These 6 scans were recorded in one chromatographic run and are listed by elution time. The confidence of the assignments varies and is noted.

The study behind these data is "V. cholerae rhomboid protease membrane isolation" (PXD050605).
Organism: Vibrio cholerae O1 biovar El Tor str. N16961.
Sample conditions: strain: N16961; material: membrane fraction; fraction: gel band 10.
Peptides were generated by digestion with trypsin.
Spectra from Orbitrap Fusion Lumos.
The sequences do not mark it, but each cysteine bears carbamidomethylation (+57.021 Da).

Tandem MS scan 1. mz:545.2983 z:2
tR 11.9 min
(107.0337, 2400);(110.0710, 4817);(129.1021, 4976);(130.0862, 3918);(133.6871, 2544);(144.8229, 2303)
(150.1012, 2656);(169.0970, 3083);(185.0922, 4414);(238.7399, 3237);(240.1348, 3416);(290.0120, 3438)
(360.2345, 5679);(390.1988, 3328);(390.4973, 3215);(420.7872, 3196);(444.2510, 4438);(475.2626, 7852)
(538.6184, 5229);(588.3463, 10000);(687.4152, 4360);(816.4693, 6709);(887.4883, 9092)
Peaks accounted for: y3 = 390.1988, y1-H2O = 129.1021, y1-NH3 = 130.0862
Candidates, best first:
1. KNKSIEENK, 60%

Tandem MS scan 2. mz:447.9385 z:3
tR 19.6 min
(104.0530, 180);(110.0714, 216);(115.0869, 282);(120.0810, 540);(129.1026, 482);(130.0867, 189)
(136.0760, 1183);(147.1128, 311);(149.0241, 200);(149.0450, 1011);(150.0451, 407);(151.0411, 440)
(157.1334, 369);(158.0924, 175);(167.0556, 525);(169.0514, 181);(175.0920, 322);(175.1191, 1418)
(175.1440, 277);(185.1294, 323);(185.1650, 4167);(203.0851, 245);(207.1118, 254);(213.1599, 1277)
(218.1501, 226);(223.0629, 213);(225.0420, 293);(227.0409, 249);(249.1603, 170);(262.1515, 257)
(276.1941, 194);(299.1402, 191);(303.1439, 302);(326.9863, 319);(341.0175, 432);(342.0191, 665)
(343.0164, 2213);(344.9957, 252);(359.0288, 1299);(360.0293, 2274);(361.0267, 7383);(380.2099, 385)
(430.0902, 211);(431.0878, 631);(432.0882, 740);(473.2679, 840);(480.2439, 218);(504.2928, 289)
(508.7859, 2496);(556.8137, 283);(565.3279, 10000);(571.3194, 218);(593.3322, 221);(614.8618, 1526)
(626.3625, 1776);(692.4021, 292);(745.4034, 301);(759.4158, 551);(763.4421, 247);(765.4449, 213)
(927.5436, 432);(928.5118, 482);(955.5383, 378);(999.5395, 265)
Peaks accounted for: y1 = 175.1191, y6 = 626.3625, y8++ = 473.2679, y9++ = 508.7859, y10++ = 565.3279, y11++ = 614.8618, b2 = 213.1599, y1-NH3 = 158.0924, y9-NH3 = 999.5395, y10-NH3++ = 556.8137, a2 = 185.1650, int LA-CO = 157.1334, int LA = 185.1294, int LAYR = 504.2928, imm Y = 136.0760
Candidates, best first:
1. LVLAYRPGSPLR, 99%
Bond coverage: 6 of 11
Residues whose order the peaks leave open: Y5-R6, P7-L11

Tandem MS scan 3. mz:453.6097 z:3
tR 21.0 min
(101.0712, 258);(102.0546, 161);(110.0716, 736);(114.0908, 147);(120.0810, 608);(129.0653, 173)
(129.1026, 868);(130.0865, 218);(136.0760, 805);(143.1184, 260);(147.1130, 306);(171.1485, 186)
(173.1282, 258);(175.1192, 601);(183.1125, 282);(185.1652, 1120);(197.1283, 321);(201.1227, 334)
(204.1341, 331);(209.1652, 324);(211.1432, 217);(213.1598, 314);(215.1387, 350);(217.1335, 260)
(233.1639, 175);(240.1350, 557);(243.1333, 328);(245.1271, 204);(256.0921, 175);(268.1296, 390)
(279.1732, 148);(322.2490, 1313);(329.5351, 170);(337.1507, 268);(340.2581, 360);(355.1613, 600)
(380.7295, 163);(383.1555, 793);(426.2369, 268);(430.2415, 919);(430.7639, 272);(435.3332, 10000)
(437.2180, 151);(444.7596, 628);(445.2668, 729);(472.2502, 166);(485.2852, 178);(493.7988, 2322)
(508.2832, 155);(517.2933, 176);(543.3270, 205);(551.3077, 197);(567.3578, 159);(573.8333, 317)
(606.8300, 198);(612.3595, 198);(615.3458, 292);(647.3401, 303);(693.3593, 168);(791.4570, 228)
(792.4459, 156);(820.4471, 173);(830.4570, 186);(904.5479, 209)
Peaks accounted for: y1 = 147.1130, y2 = 204.1341, y5 = 567.3578, y7 = 791.4570, y8 = 904.5479, y9++ = 517.2933, y10++ = 573.8333, b2 = 213.1598, b7 = 792.4459, y1-H2O = 129.1026, y1-NH3 = 130.0865, y9-H2O++ = 508.2832, a2 = 185.1652, imm E = 102.0546, imm H = 110.0716
Candidates, best first:
1. LVLELSHHLLGK, 90%
Bond coverage: 7 of 11
Residues whose order the peaks leave open: L1-V2, S6-H7, H8-L10

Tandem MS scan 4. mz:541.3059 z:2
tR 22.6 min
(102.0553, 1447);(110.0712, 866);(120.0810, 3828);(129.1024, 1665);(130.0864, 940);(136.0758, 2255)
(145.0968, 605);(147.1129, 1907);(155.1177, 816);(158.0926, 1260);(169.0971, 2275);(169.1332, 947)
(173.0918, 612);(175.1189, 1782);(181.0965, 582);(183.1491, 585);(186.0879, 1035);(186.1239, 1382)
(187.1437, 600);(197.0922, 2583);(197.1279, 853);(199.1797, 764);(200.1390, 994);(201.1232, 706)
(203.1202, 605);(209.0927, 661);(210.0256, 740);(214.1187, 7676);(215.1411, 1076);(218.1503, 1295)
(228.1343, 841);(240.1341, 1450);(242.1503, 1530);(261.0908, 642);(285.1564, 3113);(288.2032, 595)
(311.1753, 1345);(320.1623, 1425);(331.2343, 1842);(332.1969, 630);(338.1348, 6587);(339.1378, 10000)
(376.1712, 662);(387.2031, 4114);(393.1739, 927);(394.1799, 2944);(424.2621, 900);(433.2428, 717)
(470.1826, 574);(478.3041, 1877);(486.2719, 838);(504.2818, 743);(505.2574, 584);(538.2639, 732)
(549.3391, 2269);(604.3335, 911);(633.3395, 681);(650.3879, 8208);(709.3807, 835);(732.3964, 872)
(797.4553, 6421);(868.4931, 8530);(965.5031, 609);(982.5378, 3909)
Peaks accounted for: y1 = 147.1129, y2 = 218.1503, y3 = 331.2343, y4 = 478.3041, y5 = 549.3391, y6 = 650.3879, y7 = 797.4553, y8 = 868.4931, y9 = 982.5378, b2 = 214.1187, b3 = 285.1564, y1-H2O = 129.1024, y1-NH3 = 130.0864, y2-H2O = 200.1390, y2-NH3 = 201.1232, y9-NH3 = 965.5031, b2-NH3 = 197.0922, a2 = 186.1239, int TA-CO = 145.0968, int NA-CO = 158.0926, int TA = 173.0918, int NA = 186.0879, int AFT = 320.1623, int AFL = 332.1969, int TAFL = 433.2428, imm F = 120.0810
Candidates, best first:
1. VNAFTAFLAK, 99%
Bond coverage: 9 of 9
Residues whose order the peaks leave open: none

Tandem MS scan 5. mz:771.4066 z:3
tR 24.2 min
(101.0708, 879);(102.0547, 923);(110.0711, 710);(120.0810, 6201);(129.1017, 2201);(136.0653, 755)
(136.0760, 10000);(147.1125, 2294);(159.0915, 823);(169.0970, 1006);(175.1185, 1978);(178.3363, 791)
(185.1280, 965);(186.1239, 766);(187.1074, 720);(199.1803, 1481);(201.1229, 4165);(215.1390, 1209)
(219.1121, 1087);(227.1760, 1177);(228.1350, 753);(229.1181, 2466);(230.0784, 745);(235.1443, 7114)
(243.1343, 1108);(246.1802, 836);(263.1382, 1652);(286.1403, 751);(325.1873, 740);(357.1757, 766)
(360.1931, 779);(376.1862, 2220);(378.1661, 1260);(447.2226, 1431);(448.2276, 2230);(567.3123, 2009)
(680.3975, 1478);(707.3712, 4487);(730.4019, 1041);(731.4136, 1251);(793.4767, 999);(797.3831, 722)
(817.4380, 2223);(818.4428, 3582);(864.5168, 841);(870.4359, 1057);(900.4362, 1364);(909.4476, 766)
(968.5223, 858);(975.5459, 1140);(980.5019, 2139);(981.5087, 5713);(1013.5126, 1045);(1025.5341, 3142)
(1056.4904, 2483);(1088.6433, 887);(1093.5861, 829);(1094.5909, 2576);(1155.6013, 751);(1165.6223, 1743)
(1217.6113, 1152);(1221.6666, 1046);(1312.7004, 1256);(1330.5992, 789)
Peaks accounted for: y1 = 147.1125, y2 = 246.1802, y5 = 567.3123, y6 = 680.3975, y7 = 793.4767, y8 = 864.5168, y11 = 1221.6666, y19++ = 1025.5341, b2 = 263.1382, b3 = 378.1661, y1-H2O = 129.1017, y10-H2O = 1088.6433, a2 = 235.1443, int VDA = 286.1403, int VDAA = 357.1757, imm E = 102.0547, imm Y = 136.0760
Candidates, best first:
1. YVDAANDLTKDELALISAYVK, 90%
Bond coverage: 9 of 20
Residues whose order the peaks leave open: Y1-V2, A4-K10, D11-L13, S17-Y19

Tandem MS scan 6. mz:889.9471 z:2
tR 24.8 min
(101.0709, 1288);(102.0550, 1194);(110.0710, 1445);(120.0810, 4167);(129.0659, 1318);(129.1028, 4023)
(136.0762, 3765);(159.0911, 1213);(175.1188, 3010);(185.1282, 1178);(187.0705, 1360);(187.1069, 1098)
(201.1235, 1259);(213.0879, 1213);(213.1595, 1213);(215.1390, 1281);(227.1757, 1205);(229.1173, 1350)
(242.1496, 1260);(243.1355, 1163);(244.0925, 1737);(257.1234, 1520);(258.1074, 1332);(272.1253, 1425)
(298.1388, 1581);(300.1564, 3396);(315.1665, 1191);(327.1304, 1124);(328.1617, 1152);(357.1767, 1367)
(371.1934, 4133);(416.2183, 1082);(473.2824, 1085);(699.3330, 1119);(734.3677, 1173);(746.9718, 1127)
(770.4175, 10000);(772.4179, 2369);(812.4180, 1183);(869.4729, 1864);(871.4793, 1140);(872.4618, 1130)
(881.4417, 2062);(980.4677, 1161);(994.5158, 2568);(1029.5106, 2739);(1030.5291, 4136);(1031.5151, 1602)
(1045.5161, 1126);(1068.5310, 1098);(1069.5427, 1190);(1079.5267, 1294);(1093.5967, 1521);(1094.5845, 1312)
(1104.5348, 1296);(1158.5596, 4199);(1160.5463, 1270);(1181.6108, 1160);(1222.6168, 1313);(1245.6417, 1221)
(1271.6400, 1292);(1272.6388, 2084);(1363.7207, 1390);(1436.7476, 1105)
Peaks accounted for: y7 = 734.3677, y8 = 881.4417, y9 = 994.5158, y10 = 1093.5967, y13 = 1436.7476, b3 = 272.1253, y1-H2O = 129.1028, a2 = 187.1069, imm Q = 101.0709, imm F = 120.0810
Candidates, best first:
1. VDGASQQVLFNDSALSK, 90%
Bond coverage: 6 of 16
Residues whose order the peaks leave open: V1-G3, S5-Q7, N11-K17